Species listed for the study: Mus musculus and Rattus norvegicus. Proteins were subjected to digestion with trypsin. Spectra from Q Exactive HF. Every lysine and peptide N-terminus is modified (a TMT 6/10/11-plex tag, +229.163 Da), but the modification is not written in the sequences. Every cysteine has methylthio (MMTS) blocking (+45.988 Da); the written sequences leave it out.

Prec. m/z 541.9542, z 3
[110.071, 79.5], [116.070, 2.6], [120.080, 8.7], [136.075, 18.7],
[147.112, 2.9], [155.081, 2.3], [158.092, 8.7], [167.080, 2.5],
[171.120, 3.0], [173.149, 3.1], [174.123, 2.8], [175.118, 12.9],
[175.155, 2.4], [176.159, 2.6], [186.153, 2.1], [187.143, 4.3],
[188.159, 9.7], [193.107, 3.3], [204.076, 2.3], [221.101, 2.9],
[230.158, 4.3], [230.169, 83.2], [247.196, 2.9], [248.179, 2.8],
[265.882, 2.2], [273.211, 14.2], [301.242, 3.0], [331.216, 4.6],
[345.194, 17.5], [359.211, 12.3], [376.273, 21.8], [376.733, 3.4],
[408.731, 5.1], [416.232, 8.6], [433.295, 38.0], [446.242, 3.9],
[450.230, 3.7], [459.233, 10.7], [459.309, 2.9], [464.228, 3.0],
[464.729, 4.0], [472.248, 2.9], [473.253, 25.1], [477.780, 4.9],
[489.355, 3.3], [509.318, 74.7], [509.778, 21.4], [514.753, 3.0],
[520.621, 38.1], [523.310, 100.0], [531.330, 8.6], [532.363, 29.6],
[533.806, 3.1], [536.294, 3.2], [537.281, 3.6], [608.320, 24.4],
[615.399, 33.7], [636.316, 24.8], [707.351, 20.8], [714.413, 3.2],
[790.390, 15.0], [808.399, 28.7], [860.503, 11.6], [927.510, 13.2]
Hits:
1. DAGYATHM[+15.9949]VGK, 99%
Share of listed intensity explained: 56% | Backbone bonds with an ion: 9 of 10 | Protein: Arylsulfatase B (Arsb, P50430) | Residues: 130-140 | Organism: Rattus norvegicus | Observed mass: 1622.841 Da
Peak assignments:
* 230.169 = intact tag
* 110.071 = imm. H
* 520.621 = parent-CH4SO+++
* 433.295 = y2
* 615.399 = y4-CH4SO
* 532.363 = y3
* 808.399 = b6
* 473.253 = b3
* 636.316 = b4
* 608.320 = a4
* 376.273 = y1
* 707.351 = b5
* 136.075 = imm. Y
* 345.194 = b1
* 790.390 = b6-H2O
* 416.232 = b2
* 408.731 = y5++
* 376.733 = y5-CH4SO++
* 464.228 = b7-H2O++